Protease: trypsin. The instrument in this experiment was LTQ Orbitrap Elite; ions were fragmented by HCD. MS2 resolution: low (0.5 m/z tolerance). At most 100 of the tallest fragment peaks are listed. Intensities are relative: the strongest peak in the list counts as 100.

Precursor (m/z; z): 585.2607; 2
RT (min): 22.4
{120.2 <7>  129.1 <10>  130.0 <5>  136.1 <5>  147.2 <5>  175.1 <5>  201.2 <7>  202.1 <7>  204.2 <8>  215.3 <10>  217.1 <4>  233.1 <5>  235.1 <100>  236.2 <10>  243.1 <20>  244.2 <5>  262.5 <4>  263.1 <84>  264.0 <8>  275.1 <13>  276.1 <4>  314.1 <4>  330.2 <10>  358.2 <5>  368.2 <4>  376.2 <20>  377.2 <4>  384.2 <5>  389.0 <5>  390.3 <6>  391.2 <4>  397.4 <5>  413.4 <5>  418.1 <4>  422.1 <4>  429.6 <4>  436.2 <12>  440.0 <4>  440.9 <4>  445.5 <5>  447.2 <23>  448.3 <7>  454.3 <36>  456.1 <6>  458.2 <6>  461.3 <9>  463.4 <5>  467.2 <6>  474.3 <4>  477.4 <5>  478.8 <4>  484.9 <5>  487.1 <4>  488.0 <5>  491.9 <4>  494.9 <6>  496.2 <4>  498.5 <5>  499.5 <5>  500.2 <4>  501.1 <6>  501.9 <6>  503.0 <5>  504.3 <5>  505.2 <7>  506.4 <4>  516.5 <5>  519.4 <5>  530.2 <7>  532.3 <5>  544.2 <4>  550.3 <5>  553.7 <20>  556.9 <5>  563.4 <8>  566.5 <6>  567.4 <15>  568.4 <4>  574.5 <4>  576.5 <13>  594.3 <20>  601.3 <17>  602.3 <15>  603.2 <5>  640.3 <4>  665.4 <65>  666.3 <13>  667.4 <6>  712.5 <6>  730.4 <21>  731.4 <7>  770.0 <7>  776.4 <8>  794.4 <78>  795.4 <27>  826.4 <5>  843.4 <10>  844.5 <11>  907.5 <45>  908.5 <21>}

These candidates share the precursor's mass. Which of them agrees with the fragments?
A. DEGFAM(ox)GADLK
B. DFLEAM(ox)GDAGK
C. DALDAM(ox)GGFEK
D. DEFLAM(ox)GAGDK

Best fit: B

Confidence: secure
Marked peaks:
120.2,Imm-F
129.1,y1-18
147.2,y1
204.2,y2
215.3,y5-18(2+)
235.1,a2
263.1,b2
275.1,y3
358.2,b3-18
376.2,b3
377.2,b3 M+1
390.3,y4
447.2,y5
448.3,y5 M+1
454.3,y9(2+)
477.4,a4
505.2,b4
576.5,parent-18(2+)
594.3,y6
665.4,y7
666.3,y7 M+1
776.4,y8-18
794.4,y8
795.4,y8 M+1
907.5,y9
908.5,y9 M+1